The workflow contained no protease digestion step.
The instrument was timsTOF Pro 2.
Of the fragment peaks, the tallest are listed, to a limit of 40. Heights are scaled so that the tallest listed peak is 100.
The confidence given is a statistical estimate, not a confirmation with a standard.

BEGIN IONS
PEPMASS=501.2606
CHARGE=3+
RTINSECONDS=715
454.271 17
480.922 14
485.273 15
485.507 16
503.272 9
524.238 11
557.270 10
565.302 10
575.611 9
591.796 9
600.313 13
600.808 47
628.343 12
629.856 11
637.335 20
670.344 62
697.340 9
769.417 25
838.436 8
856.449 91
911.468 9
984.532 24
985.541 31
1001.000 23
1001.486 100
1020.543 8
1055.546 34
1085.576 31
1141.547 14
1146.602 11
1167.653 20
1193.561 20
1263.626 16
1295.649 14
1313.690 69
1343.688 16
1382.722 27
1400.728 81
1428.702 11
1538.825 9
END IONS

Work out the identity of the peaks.
454.271 y4+; 670.344 y6+; 769.417 y7+; 856.449 y8+; 984.532 y9+; 1085.576 y10+; 600.808 y11++; 1313.690 y12+; 1400.728 y13+; 565.302 y5-H2O+; 838.436 y8-H2O+; 591.796 y11-H2O++; 1382.722 y13-H2O+

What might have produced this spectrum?
TSLDTKSVSEGHLK
Reliability: 0.99
Not ruled out: none found

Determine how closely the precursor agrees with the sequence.
Calculated m/z 501.2667 implies an error of -12.2 ppm.

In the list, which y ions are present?
y4, y6, y7, y8, y9, y10, y11, y12 and y13.

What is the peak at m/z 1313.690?
At m/z 1313.690 the ion is y12+, which denotes the last 12 residues (LDTKSVSEGHLK), charge 1+.